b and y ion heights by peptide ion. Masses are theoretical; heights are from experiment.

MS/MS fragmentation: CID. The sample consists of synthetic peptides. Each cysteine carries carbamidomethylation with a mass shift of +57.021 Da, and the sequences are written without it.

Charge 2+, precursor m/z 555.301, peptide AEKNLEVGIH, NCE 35
156.077	38	y1
201.087	32	b2
269.161	39	y2
326.182	324	y3
329.182	56	b3
334.192	7	y6++
343.179	8	b6++
391.214	8	y7++
421.224	206	b8++
425.251	451	y4
443.225	177	b4
455.261	999	y8++
519.783	101	y9++
667.377	310	y6
685.352	213	b6
781.420	645	y7
784.420	296	b7
841.441	45	b8
909.515	159	y8
954.525	522	b9
1038.558	1	y9

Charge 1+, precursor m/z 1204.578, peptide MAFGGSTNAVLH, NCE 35
350.153	11	b3
368.229	17	y3
439.266	68	y4
464.196	48	b5
551.228	80	b6
553.309	114	y5
652.276	31	b7
654.357	120	y6
741.389	83	y7
766.319	81	b8
798.410	99	y8
837.356	427	b9
855.432	349	y9
936.424	734	b10
1002.500	511	y10
1049.508	999	b11
1073.537	50	y11

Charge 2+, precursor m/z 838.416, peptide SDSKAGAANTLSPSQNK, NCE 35
261.156	34	y2
290.098	11	b3
389.214	34	y3
418.193	24	b4
437.735	7	y8++
452.212	5	b10++
476.246	69	y4
489.230	163	b5
530.275	3	y10++
546.252	71	b6
552.270	9	b12++
565.794	12	y11++
573.299	999	y5
594.304	15	y12++
617.289	145	b7
644.312	25	b14++
660.331	810	y6
688.326	144	b8
693.870	182	y14++
708.342	16	b15++
765.363	38	b16++
773.415	244	y7
802.369	177	b9
874.463	257	y8
903.417	41	b10
988.506	376	y9
1016.501	379	b11
1059.543	484	y10
1103.533	494	b12
1130.580	184	y11
1187.601	683	y12
1200.585	29	b13
1258.639	573	y13
1287.618	36	b14
1386.734	7	y14
1415.676	56	b15
1473.766	2	y15
1529.719	30	b16

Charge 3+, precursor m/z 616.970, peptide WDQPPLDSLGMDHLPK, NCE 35
179.128	1	y3++
244.166	27	y2
247.658	11	y4++
302.114	69	b2
305.171	3	y5++
357.250	16	y3
370.692	3	y6++
399.202	19	y7++
430.172	82	b3
455.744	11	y8++
494.309	12	y4
499.260	46	y9++
527.225	16	b4
613.316	2	y11++
624.278	2	b5
661.842	89	y12++
710.369	999	y13++
737.362	2	b6
740.376	19	y6
746.830	11	b13++
774.398	225	y14++
797.397	80	y7
803.372	29	b14++
831.911	201	y15++
851.898	25	b15++
852.389	25	b7
910.482	6	y8
939.421	5	b8
997.514	3	y9
1052.505	1	b9
1109.526	1	b10
1112.541	2	y10
1225.625	1	y11
1240.567	1	b11
1355.594	1	b12
1419.730	1	y13

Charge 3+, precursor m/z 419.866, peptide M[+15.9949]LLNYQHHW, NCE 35
205.097	156	y1
240.111	14	y3++
261.127	92	b2
304.140	27	y4++
342.156	36	y2
374.211	103	b3
385.672	69	y5++
442.694	370	y6++
458.721	16	b7++
479.215	81	y3
488.254	37	b4
499.236	999	y7++
527.250	113	b8++
555.778	195	y8++
607.274	19	y4
651.317	17	b5
770.337	17	y5
884.380	4	y6
916.435	4	b7

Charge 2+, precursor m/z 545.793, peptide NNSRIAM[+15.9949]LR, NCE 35
175.119	601	y1
229.093	286	b2
288.203	369	y2
293.159	25	b5++
310.183	32	y5++
316.125	85	b3
328.677	39	b6++
388.234	115	y6++
402.195	139	b7++
431.750	400	y7++
435.238	245	y3
458.737	94	b8++
472.226	871	b4
488.771	368	y8++
506.276	999	y4
585.310	224	b5
619.360	780	y5
656.347	502	b6
775.461	10	y6
803.383	717	b7
862.493	41	y7
916.467	875	b8
976.536	2	y8

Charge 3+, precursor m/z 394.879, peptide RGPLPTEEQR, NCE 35
156.095	44	b3++
175.119	115	y1
212.637	44	b4++
214.130	68	b2
261.163	107	b5++
281.135	93	y4++
303.178	306	y2
311.687	231	b6++
331.659	90	y5++
376.208	339	b7++
380.185	516	y6++
424.267	999	b4
432.220	667	y3
436.727	27	y7++
440.730	109	b8++
504.759	126	b9++
513.764	69	y9++
521.319	98	b5
561.263	196	y4
622.367	50	b6
662.310	40	y5
751.410	11	b7
759.363	6	y6
872.447	9	y7

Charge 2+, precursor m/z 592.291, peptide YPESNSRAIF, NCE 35
166.086	3	y1
261.123	86	b2
279.170	27	y2
297.174	1	y5++
350.207	5	y3
354.195	2	y6++
390.166	75	b3
397.711	1	y7++
417.691	29	b7++
453.209	201	b8++
462.233	8	y8++
477.198	23	b4
506.309	24	y4
509.751	701	b9++
510.759	999	y9++
678.273	7	b6
707.383	92	y6
794.416	270	y7
834.374	29	b7
905.411	145	b8
923.458	280	y8
1018.495	91	b9
1020.511	61	y9